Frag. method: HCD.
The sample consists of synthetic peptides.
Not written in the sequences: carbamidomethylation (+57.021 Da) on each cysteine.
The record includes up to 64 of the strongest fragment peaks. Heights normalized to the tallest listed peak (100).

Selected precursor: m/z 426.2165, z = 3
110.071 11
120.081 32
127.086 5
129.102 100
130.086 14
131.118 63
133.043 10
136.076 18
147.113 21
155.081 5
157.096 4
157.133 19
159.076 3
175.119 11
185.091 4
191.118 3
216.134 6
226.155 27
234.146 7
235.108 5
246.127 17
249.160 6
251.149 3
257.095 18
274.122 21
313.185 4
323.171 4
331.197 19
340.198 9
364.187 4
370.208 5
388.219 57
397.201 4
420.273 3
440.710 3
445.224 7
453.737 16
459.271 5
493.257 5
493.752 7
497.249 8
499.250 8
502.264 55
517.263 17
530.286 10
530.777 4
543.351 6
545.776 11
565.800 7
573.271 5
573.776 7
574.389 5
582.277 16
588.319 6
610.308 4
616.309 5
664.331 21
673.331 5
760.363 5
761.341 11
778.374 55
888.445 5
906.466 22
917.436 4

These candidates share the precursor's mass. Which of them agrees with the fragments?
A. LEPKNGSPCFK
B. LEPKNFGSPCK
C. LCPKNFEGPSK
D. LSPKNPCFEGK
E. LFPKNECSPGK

C, sequence LCPKNFEGPSK.

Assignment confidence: 0.99
Peak identities:
F immonium 120.081
GP-CO internal 127.086
y1-H2O 129.102
y1-NH3 130.086
C(cam) immonium 133.043
y1 147.113
GP internal 155.081
y3-H2O²⁺ 157.096
PS internal 185.091
y2-H2O 216.134
PK internal 226.155
y2 234.146
a2 246.127
b2 274.122
y3-H2O 313.185
y3 331.197
PKN internal 340.198
y4-H2O 370.208
y4 388.219
y8²⁺ 453.737
y9-H2O²⁺ 493.257
y9-NH3²⁺ 493.752
y5-H2O 499.250
y9²⁺ 502.264
y5 517.263
y10-H2O²⁺ 573.271
y10-NH3²⁺ 573.776
y10²⁺ 582.277
PKNFE internal 616.309
y6 664.331
PKNFEG internal 673.331
y7-H2O 760.363
y7-NH3 761.341
y7 778.374
y8-H2O 888.445
y8 906.466